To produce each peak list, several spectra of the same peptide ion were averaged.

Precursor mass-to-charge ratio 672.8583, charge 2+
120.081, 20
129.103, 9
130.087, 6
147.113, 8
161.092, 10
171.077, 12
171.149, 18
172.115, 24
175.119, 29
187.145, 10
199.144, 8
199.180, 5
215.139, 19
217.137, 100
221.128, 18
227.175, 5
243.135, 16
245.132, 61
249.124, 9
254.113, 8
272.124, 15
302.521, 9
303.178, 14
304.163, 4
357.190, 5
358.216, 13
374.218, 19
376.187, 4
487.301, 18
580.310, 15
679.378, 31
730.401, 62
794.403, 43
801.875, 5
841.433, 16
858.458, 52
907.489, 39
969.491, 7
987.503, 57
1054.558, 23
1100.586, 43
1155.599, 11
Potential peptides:
- MLLEQGWLAGAR - confident, 99%
Peak labels:
- 175.119: y1
- 199.180: int LL-28
- 215.139: int LE-28
- 217.137: a2
- 227.175: int LL
- 243.135: int LE
- 245.132: b2
- 303.178: y3
- 357.190: y4-17
- 358.216: b3
- 374.218: y4
- 487.301: y5
- 730.401: y7
- 841.433: y8-17
- 858.458: y8
- 969.491: y9-18
- 987.503: y9
- 1100.586: y10

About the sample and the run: Sample source (organism): Escherichia coli. The data were collected using HCD fragmentation.